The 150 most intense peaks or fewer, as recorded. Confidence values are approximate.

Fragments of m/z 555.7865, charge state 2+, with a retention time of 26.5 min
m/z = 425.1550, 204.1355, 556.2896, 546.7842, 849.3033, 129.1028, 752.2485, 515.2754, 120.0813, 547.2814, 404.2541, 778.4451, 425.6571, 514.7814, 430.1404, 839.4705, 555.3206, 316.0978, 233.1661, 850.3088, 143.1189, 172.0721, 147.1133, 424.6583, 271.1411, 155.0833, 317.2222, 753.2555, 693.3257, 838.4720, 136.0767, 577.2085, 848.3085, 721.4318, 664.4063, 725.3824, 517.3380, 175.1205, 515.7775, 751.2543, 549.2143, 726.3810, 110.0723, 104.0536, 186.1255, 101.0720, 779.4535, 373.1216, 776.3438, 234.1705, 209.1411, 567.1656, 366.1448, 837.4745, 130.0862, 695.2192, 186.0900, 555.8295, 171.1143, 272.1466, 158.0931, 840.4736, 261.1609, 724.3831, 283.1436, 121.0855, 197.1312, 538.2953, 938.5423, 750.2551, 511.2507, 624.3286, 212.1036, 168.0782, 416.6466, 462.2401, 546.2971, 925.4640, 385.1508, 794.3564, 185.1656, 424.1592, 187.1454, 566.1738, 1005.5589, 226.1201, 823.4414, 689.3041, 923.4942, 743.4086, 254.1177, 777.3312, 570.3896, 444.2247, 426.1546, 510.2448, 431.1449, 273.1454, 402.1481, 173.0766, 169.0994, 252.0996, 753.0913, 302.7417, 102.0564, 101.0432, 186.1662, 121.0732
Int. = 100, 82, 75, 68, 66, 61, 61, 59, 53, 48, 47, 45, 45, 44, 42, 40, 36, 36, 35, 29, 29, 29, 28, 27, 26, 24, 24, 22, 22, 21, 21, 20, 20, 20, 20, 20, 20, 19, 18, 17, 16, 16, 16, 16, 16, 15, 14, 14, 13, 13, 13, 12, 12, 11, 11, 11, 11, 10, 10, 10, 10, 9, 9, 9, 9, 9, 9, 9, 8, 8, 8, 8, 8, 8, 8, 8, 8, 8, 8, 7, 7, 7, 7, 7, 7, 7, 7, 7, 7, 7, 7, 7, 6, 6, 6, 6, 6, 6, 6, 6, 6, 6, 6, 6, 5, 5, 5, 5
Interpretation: QGM(ox)GGFLSIGK
Estimated probability: 99%
Formula: C48H79N13O15S
Calculated monoisotopic mass: 1109.5539 Da
Precursor mass error: +4.1 ppm
Share of listed intensity explained: 37%
Cleavages seen: 9 of 10
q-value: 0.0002
Source protein: ATP-dependent zinc metalloprotease FtsH (ftsH, A0A4P6HJ08)
Protein positions: 131-141
Precursor neutral mass: 1109.558 Da
Order not fixed by the main ion series: Q1-G2
Assignments: 204.1355 is y2, 546.7842 is prec-H2O++, 129.1028 is y1-H2O, 120.0813 is imm(F), 547.2814 is prec-H2O++ isotope, 404.2541 is y4, 778.4451 is y8, 430.1404 is b5-NH3, 316.0978 is b3-NH3, 147.1133 is y1, 317.2222 is y3, 577.2085 is b6-NH3, 721.4318 is y7, 664.4063 is y6, 517.3380 is y5, 104.0536 is imm(M), 186.1255 is y2-H2O, 101.0720 is a1, 779.4535 is y8 isotope, 373.1216 is b4-NH3, 776.3438 is b8-H2O, 130.0862 is y1-NH3, 186.0900 is b2, 158.0931 is a2, 121.0855 is imm(F) isotope, 168.0782 is b2-H2O, 794.3564 is b8, 689.3041 is b7-H2O, 777.3312 is b8-NH3, 431.1449 is b5-NH3 isotope

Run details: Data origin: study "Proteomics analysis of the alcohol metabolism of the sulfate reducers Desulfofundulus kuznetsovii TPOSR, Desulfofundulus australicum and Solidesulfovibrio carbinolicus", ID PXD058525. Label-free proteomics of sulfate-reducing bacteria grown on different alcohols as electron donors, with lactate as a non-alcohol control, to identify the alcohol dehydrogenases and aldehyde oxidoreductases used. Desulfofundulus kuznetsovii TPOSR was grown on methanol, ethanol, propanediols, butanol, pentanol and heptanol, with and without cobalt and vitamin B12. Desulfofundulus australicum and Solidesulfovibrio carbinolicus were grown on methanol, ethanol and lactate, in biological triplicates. Conditions of this sample: material: cells; genotype: wild type; treatment: electron donor: methanol; dose: 20 mM; medium: sulfate basal medium with cobalt and vitamin B12; time: mid-exponential phase. The protein sample was treated with trypsin for digestion. Spectra were recorded on Orbitrap Exploris 480 using HCD fragmentation.